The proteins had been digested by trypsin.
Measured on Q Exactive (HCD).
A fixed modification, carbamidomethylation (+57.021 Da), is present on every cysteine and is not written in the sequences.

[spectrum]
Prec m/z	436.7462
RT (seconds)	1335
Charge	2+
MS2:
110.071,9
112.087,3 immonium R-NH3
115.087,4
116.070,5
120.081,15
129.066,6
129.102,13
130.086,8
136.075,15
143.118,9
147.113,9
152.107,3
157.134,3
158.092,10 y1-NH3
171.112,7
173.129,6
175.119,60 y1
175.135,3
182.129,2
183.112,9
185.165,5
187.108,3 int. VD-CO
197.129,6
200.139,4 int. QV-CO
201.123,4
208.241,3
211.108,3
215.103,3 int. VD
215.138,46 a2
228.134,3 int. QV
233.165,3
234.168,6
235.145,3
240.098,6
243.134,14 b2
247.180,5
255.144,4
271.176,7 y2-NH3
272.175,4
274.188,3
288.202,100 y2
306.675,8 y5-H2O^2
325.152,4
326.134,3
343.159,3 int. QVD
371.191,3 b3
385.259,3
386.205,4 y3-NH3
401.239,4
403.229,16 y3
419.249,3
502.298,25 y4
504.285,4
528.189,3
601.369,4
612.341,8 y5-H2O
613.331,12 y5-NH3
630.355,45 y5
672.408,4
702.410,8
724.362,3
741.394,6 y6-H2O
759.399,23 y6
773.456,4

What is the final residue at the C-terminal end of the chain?
That is arginine (R).

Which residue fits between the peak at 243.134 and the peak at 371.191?
Here the gap is 128.057, a match for glutamine (Q) with its residue mass of 128.059.

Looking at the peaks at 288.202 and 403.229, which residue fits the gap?
The step is 115.027; aspartate (D) has residue mass 115.027 and matches it.

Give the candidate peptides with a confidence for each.
LEQVDLR
ID confidence: confident, 99%
Could also be: none in contention

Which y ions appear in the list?
y1, y2, y3, y4, y5 and y6.

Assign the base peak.
For m/z 288.202, the assignment is y2: the last 2 residues (LR), charge 1+.

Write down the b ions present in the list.
b2 and b3.

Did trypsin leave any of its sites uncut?
There are none.